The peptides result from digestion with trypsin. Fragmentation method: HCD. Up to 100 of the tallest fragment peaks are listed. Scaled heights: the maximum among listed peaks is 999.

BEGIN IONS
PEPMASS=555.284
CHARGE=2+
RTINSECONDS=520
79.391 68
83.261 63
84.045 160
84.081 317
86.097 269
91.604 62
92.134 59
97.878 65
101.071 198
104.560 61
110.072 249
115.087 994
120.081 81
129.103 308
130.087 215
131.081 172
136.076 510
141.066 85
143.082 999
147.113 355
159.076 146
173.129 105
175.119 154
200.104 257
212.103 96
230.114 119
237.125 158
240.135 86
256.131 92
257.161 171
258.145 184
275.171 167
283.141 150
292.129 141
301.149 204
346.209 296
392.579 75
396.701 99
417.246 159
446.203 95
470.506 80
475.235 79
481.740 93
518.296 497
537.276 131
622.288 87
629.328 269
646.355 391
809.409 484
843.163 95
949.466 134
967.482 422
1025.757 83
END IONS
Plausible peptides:
- AAGTYQTAAQK - 99%
Modifications: none
Elemental formula: C47H76N14O17
Theoretical neutral mass: 1108.5513 Da
Measured neutral mass: 1108.553 Da
Stretches of unproven order: none
Annotation:
ion	m/z
immonium Q-NH3	84.045
immonium K-NH3	84.081
immonium Q	101.071
a2	115.087
y1-H2O	129.103
y1-NH3	130.087
internal-GT-CO	131.081
immonium Y	136.076
internal-GT-H2O	141.066
b2	143.082
y1	147.113
internal-GT	159.076
b3	200.104
internal-QT-H2O	212.103
internal-QT	230.114
y2-H2O	257.161
y2-NH3	258.145
y2	275.171
b4-H2O	283.141
internal-YQ	292.129
b4	301.149
y3	346.209
y7-NH3(2+)	396.701
y4	417.246
b5-H2O	446.203
y9-H2O(2+)	475.235
y5	518.296
y6-NH3	629.328
y6	646.355
y7	809.409
y9-H2O	949.466
y9	967.482